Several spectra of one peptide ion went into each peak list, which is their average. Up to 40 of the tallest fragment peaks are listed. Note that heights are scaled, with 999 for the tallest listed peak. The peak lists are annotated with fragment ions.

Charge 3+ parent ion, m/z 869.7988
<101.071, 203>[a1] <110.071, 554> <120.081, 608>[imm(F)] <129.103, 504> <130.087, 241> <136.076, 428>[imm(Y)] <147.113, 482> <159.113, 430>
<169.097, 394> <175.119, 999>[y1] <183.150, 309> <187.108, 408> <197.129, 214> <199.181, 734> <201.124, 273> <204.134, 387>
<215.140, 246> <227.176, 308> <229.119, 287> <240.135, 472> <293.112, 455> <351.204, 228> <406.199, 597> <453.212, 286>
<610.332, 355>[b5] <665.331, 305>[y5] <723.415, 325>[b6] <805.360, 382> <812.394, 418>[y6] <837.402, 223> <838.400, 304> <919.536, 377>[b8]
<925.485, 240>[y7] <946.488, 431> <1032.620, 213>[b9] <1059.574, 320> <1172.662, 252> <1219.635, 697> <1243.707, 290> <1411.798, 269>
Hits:
* QIRPDIPVILTDTGYLFPETYR - 90%
PTMs: none
Cleavages seen: 8 of 21
Order not fixed by the main ion series: Q1-D5, P7-V8, L10-Y15, P18-Y21

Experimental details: Source organism: Escherichia coli. Precursors were fragmented using HCD.